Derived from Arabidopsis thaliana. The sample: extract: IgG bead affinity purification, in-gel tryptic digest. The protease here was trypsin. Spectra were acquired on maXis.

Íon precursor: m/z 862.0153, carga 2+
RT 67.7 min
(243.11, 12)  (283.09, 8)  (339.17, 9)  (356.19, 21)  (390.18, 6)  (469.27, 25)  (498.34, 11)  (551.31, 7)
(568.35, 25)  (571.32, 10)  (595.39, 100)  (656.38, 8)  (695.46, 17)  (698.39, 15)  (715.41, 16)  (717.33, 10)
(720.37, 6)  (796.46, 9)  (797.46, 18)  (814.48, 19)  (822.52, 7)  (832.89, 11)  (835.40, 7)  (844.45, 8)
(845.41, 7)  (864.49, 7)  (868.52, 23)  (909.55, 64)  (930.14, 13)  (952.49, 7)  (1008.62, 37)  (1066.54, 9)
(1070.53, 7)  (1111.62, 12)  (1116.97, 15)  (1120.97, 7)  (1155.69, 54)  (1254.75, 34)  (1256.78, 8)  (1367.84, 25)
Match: NQILVFVSQVPPILR
Certainty: confident
Formula: C81H135N21O20 | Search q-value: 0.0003 | Neutral mass: 1722.016 Da | Order not fixed by the main ion series: N1-Q2, Q9-V10, P12-R15
Explained peaks:
243.11: b_2
339.17: b_3-17
356.19: b_3
469.27: b_4
498.34: y_4
551.31: b_5-17
568.35: b_5
595.39: y_5
698.39: b_6-17
715.41: b_6
796.46: b_7-18
797.46: b_7-17
814.48: b_7
822.52: y_7
909.55: y_8
1008.62: y_9
1111.62: b_10-17
1155.69: y_10
1254.75: y_11
1367.84: y_12